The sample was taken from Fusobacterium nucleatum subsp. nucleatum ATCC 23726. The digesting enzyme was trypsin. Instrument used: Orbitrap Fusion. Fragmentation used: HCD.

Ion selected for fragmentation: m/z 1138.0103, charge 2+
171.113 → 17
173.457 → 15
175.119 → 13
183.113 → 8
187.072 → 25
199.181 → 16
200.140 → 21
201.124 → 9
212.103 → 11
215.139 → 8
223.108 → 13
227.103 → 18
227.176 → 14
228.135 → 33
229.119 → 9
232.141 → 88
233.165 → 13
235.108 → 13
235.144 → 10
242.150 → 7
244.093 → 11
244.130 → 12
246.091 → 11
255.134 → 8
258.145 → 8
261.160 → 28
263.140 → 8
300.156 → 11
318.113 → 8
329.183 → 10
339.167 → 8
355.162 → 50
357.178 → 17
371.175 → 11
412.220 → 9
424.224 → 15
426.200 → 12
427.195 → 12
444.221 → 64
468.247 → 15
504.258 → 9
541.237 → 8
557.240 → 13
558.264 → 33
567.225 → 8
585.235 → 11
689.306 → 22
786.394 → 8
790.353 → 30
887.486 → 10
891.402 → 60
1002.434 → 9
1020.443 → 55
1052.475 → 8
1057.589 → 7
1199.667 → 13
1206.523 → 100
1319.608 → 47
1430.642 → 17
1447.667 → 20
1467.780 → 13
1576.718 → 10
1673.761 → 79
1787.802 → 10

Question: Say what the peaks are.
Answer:
mz,ion
175.119,y1 +R
232.141,y2 +G
444.221,y4 +PD
558.264,y5 +N
689.306,y6 +M
790.353,y7 +T
891.402,y8 +T
1020.443,y9 +E
1206.523,y10 +W
1319.608,y11 +L
1447.667,y12 +Q
1576.718,y13 +E
1673.761,y14 +P
1787.802,y15 +N
171.113,b2 +GL
228.135,b3 +G
357.178,b4 +E
427.195,y4-NH3
541.237,y5-NH3
1002.434,y9-H2O
1430.642,y12-NH3
339.167,b4-H2O
585.235,b6-NH3
1052.475,b10-NH3
200.140,a3
329.183,a4
187.072,int. GE
212.103,int. NP
227.103,int. PE
242.150,int. QL
246.091,int. MN
300.156,int. LGE
318.113,int. GEM
355.162,int. PEQ
468.247,int. PEQL

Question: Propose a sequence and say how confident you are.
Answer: GLGEMNPEQLWETTMNPDGR
Certainty: confident, 99%
Lower-ranked matches: -

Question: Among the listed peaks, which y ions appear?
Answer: y1, y2, y4, y5, y6, y7, y8, y9, y10, y11, y12, y13, y14 and y15.